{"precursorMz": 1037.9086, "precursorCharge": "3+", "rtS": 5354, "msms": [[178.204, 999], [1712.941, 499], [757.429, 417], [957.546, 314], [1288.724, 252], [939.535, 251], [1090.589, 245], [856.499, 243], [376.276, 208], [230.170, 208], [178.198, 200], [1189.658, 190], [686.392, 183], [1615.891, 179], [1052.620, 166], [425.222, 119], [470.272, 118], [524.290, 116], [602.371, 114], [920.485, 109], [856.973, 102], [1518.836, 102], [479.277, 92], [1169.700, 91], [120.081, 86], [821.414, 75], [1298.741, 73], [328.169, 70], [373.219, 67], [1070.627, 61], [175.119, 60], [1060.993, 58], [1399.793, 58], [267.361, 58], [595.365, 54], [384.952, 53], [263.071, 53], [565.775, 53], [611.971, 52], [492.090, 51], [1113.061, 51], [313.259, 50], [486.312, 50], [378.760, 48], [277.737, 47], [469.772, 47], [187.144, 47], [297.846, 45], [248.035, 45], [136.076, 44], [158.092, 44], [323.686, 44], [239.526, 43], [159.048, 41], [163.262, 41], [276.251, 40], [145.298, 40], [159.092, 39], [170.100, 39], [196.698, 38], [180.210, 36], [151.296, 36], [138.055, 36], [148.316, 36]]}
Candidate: [TMT6plex]-EVVEAVTIVETPPMVVVGIVGYVETPR, 99%
Error: -3.2 ppm | Protein: Large ribosomal subunit protein uL3 (Rpl3, P27659) | Location: 71-97 | Precursor neutral mass: 3110.704 Da | Residues whose order the peaks leave open: E1-E4, M14-V15, G18-I19, G21-E24, T25-P26
Annotation: y16 (1712.94); b5 (757.43); b7 (957.55); y12 (1288.72); b7-H2O (939.54); y10 (1090.59); b6 (856.50); cleaved tag (230.17); y11 (1189.66); b4 (686.39); y15 (1615.89); b8-H2O (1052.62); internal PPMV (425.22); internal PPMVV (524.29); y8 (920.49); y16^2 (856.97); y14 (1518.84); b9 (1169.70); y7 (821.41); b10 (1298.74); internal PMV (328.17); y3 (373.22); b8 (1070.63); y1 (175.12); b11 (1399.79); Imm-Y (136.08); y1-NH3 (158.09)

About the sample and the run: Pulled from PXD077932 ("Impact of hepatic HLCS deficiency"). Biological source: Mus musculus. Recorded for this sample: run type: fraction series; material: liver; genotype: Hlcs floxed; time: 24 h fasted; tmt mix: eGFP-injected control and iCre-injected Hlcs liver knockout; fraction: 6. Digest: trypsin. Fragment spectra were generated by HCD and measured on Orbitrap Fusion Lumos.